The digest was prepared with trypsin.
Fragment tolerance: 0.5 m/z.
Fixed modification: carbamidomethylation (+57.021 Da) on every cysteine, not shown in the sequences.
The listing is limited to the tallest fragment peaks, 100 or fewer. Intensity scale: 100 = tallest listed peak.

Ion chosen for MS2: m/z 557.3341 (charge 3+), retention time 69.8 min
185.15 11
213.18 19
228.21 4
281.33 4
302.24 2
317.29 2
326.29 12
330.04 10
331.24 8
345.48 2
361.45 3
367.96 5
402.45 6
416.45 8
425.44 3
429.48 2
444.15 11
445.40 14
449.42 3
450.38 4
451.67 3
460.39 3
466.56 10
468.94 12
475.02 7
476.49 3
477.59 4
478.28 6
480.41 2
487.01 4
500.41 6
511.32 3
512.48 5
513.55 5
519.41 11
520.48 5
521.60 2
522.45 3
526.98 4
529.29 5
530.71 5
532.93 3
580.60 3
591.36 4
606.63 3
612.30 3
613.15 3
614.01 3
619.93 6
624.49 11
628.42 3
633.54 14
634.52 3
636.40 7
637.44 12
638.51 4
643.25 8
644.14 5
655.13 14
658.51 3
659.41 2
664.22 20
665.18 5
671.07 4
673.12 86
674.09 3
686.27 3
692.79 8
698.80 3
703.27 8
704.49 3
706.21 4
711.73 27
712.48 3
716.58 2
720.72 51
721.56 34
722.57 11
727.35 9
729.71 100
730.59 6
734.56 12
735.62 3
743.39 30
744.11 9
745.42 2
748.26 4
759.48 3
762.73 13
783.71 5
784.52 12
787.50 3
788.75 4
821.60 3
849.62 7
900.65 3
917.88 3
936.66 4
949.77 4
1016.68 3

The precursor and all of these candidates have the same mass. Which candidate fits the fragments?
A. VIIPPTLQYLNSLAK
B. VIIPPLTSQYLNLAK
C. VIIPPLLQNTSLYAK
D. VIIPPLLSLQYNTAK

Pick B, VIIPPLTSQYLNLAK. Looking at matched b and y ions, we get 10 for A, 19 for B, 8 for C and 8 for D.

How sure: 99%
Assigned peaks:
445.40: y4
849.62: y7
936.66: y8
468.94: y8++
519.41: y9++
624.49: y11++
673.12: y12++
729.71: y13++
213.18: b2
326.29: b3
633.54: b6
734.56: b7
821.60: b8
727.35: b13++
762.73: b14++
720.72: y13-H2O++
466.56: b9-H2O++
185.15: a2
634.52: b6 13C
735.62: b7 13C